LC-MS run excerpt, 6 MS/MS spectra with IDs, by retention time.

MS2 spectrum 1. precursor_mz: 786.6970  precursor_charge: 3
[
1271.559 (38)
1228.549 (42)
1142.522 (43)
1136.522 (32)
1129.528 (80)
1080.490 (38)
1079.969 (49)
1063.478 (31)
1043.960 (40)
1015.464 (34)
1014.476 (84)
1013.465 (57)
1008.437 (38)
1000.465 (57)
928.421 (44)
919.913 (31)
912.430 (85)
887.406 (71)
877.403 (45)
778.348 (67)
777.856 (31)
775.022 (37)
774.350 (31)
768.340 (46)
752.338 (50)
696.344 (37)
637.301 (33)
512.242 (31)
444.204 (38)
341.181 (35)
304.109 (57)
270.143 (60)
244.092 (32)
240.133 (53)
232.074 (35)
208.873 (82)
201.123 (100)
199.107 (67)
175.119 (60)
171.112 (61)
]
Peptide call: TPAAC[+57.0215]QDIDLEGAHVHEHGGEL as its M+2 isotope (prob. 90%)
Mods: carbamidomethylation on C5
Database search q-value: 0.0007
From protein: Glucosidase 2 subunit beta (pdam_00002283, A0A3M6TFN7)
Position in protein: 535-556
Precursor neutral mass: 2357.069 Da (M+2 peak)
Residues the ladder does not order: Q6-E11, H16-E17, H18-L22
Annotation: y5+ (512.242), y7+ (778.348), y8+ (877.403), y9+ (1014.476), y11+ (1142.522), y17++ (928.421), y18++ (1008.437), y19++ (1043.960), y21+++ (752.338), b2+ (199.107), b3+ (270.143), b4+ (341.181), b12+ (1271.559), y17-NH3++ (919.913), a2+ (171.112), int PAA (240.133), int GGE (244.092)

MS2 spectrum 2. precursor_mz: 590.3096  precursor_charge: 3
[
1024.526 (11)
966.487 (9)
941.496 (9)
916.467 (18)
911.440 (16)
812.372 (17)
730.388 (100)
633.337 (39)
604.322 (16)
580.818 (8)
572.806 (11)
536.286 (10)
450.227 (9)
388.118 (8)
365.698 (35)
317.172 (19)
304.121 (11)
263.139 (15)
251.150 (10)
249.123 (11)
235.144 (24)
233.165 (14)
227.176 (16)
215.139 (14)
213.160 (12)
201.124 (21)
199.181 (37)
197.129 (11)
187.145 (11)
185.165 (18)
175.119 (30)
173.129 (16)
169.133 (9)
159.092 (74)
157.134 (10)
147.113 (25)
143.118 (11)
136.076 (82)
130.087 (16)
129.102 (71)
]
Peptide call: LLQEM[+15.9949]ILVC[+57.0215]DAYRK as its M+1 isotope (prob. 90%)
Mods: oxidation on M5 and carbamidomethylation on C9
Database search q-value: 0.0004
Precursor neutral mass: 1767.907 Da (M+1 peak)
Residues the ladder does not order: Q3-I6, C9-R13
Annotation: y1+ (147.113), y6+ (812.372), y7+ (911.440), y8+ (1024.526), b2+ (227.176), y1-H2O+ (129.102), y1-NH3+ (130.087), a2+ (199.181), Imm-Y (136.076)

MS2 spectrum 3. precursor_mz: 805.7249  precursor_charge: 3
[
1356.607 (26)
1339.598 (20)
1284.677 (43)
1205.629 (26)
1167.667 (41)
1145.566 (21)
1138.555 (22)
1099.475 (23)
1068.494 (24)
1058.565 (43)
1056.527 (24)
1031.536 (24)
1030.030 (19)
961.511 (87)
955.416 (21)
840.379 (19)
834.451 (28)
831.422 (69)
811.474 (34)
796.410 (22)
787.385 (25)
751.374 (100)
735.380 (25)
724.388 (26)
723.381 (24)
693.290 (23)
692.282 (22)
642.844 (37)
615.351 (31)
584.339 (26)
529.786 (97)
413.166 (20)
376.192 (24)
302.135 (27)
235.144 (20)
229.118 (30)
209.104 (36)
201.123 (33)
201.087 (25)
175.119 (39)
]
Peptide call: LMDDLHTELSSNPPLPGSYTAR as its M+1 isotope (prob. 85%) or something else (prob. 15%)
Mods: none
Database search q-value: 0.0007
Precursor neutral mass: 2414.153 Da (M+1 peak)
Residues the ladder does not order: L1-E8, S10-N12, P14-L15, P16-A21
Annotation: y1+ (175.119), y7+ (751.374), y7++ (376.192), y9+ (961.511), y10+ (1058.565), y10++ (529.786), b8+ (955.416), b9+ (1068.494), b12+ (1356.607), b12-NH3+ (1339.598)

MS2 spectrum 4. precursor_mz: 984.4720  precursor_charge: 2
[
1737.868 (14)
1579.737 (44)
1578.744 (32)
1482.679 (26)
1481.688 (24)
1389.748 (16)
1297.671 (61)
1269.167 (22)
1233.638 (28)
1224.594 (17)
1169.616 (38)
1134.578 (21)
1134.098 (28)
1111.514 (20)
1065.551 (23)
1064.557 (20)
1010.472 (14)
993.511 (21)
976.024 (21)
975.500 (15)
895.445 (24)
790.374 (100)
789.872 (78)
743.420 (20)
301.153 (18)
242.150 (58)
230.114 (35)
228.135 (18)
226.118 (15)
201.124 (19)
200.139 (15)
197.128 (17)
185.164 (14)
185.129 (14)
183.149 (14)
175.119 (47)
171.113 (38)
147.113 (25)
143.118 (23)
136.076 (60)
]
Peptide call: TQASPPC[+57.0215]LTDWLNSGYR as its M+2 isotope (prob. 90%)
Mods: carbamidomethylation on C7
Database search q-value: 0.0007
Precursor neutral mass: 1966.929 Da (M+2 peak)
Residues the ladder does not order: T1-Q2, P6-C7, W11-Y16
Annotation: y1+ (175.119), y7+ (895.445), y8+ (1010.472), y9+ (1111.514), y10+ (1224.594), y12+ (1481.688), y13+ (1578.744), y13++ (789.872), b2+ (230.114), b3+ (301.153), Imm-Y (136.076), y13++ isotope (790.374), y12+ isotope (1482.679), y13+ isotope (1579.737)

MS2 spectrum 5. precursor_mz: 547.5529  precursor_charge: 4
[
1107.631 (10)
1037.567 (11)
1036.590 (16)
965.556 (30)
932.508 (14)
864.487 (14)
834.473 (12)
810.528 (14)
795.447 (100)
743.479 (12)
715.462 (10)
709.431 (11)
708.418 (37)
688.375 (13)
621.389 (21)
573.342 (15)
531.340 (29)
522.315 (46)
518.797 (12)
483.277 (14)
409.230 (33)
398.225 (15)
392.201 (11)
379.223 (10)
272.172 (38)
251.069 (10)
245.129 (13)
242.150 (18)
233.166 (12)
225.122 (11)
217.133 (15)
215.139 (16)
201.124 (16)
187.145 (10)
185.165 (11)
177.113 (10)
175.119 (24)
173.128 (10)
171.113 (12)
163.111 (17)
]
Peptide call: LQGNKFPFFAAGISSVIHPR as its M+1 isotope (prob. 99%)
Mods: none
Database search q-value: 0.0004
Precursor neutral mass: 2186.182 Da (M+1 peak)
Residues the ladder does not order: L1-Q2, G3-F6, P7-F8, G12-I13
Annotation: y1+ (175.119), y2+ (272.172), y3+ (409.230), y4+ (522.315), y5+ (621.389), y6+ (708.418), y7+ (795.447), y7++ (398.225), y9+ (965.556), y9++ (483.277), y10+ (1036.590), y10++ (518.797), y11+ (1107.631), b2+ (242.150), b6+ (688.375), b8+ (932.508), y3-NH3+ (392.201), b2-NH3+ (225.122), int GI (171.113), int IS-CO (173.128), int IS (201.124), int FP-CO (217.133), int FP (245.129)

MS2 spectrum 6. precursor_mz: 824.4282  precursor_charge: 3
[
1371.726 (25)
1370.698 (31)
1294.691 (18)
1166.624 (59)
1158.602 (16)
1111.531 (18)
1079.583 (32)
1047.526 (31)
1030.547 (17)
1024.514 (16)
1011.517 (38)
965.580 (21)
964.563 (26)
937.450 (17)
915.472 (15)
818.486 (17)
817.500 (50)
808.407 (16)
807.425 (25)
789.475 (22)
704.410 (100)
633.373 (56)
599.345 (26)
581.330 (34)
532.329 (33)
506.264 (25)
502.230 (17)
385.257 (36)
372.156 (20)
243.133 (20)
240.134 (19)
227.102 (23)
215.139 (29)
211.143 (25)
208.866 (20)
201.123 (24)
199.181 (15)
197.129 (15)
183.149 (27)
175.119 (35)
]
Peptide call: ELEKVPEFQGFSDFLATFPLR as its M+1 isotope (prob. 98%)
Mods: none
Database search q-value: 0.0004
Precursor neutral mass: 2470.263 Da (M+1 peak)
Residues the ladder does not order: E1-L2, E3-V5, P6-Q9, G10-F11, P19-L20
Annotation: y1+ (175.119), y3+ (385.257), y4+ (532.329), y5+ (633.373), y6+ (704.410), y7+ (817.500), y8+ (964.563), y9+ (1079.583), y10+ (1166.624), y12+ (1370.698), b2+ (243.133), b5+ (599.345), b5-H2O+ (581.330), b7-H2O+ (807.425), b7-NH3+ (808.407), a2+ (215.139), int PL-CO (183.149), int VP (197.129), int PL (211.143), int PE (227.102), int PEFQ (502.230)

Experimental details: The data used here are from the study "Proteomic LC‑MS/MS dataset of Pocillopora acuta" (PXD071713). The sample was prepared from Pocillopora acuta. Sample details: material: whole larvae (pool of 10); time: stage 4 settler. The protease here was trypsin. MS/MS on Q Exactive HF, fragmentation by HCD.